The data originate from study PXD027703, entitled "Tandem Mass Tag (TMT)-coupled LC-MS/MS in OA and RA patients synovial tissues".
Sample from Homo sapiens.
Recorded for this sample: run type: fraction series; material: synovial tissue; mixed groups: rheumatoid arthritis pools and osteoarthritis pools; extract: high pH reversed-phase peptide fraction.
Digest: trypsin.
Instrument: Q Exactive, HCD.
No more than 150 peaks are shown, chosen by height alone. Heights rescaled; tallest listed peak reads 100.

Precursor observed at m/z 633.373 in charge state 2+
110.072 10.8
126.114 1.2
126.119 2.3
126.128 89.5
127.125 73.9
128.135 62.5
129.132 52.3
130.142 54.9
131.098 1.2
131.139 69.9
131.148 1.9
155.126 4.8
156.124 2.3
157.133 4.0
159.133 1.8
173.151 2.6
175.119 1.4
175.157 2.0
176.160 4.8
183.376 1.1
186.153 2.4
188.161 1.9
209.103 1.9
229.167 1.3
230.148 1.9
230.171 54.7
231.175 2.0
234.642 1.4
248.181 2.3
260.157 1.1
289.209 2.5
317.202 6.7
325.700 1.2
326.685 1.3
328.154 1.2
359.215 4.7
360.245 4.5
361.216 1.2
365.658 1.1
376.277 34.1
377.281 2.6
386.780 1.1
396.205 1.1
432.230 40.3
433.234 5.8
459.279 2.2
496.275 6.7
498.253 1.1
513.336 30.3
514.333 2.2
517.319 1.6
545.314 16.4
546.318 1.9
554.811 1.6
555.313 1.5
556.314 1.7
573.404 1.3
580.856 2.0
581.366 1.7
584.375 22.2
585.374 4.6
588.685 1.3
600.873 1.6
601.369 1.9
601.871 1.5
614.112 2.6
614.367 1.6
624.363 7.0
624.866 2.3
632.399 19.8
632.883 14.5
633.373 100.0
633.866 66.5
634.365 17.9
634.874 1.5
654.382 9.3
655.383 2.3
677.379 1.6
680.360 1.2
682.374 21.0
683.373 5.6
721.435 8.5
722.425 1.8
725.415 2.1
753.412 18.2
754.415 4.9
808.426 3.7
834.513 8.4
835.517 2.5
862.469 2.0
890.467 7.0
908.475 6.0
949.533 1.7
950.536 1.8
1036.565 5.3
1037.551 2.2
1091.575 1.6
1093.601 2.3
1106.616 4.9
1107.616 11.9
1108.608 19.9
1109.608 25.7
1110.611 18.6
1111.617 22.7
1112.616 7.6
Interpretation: [TMT6plex]-SDLHAHK[TMT6plex] (confidence 0.99)
Chemical formula: C50[13C]8H94N14[15N]2O15 | Calculated monoisotopic mass: 1264.7294 Da | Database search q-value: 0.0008 | Termini: one end was not made by the enzyme | Order taken from the database: none
Assigned peaks: 110.072 immonium H, 126.119 reporter ion, 126.128 reporter ion, 127.125 reporter ion, 128.135 reporter ion, 129.132 reporter ion, 130.142 reporter ion, 131.139 reporter ion, 131.148 reporter ion, 209.103 HA internal, 230.171 tag ion, 231.175 tag ion isotope, 289.209 a1+, 317.202 b1+, 361.216 y4++, 376.277 y1+, 377.281 y1+ isotope, 432.230 b2+, 433.234 b2+ isotope, 513.336 y2+, 517.319 a3+, 545.314 b3+, 546.318 b3+ isotope, 584.375 y3+, 585.374 y3+ isotope, 624.363 prec-H2O++, 624.866 prec-H2O++ isotope, 633.373 prec++, 654.382 a4+, 655.383 a4+ isotope, 682.374 b4+, 683.373 b4+ isotope, 721.435 y4+, 725.415 a5+, 753.412 b5+, 754.415 b5+ isotope, 834.513 y5+, 835.517 y5+ isotope, 862.469 a6+, 890.467 b6+, 949.533 y6+, 950.536 y6+ isotope